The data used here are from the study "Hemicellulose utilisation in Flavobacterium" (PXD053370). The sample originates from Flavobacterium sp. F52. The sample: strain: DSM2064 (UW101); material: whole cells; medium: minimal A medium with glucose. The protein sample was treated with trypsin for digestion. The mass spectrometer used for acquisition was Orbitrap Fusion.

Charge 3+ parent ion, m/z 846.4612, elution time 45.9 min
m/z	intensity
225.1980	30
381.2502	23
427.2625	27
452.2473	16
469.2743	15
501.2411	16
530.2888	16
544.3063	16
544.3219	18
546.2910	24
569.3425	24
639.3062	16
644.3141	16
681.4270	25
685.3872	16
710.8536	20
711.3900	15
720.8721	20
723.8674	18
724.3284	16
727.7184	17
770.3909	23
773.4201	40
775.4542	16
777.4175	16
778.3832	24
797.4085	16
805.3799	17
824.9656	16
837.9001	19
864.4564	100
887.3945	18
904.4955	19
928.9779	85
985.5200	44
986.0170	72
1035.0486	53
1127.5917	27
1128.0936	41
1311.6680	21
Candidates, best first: {"LGIGQVIEGWDEGIALLQVGDKAR": "90%"}
PTMs: none | Precursor error: -1.2 ppm | Bond coverage: 8 of 23 | Observed mass: 2536.362 Da
Peak annotations:
  546.2910 y5
  773.4201 y7
  685.3872 y13 2+
  864.4564 y16 2+
  928.9779 y17 2+
  985.5200 y18 2+
  1035.0486 y19 2+
  1127.5917 y21 2+
  469.2743 b5
  681.4270 b7
  452.2473 b5-NH3
  986.0170 y18 2+ isotope
  1128.0936 y21 2+ isotope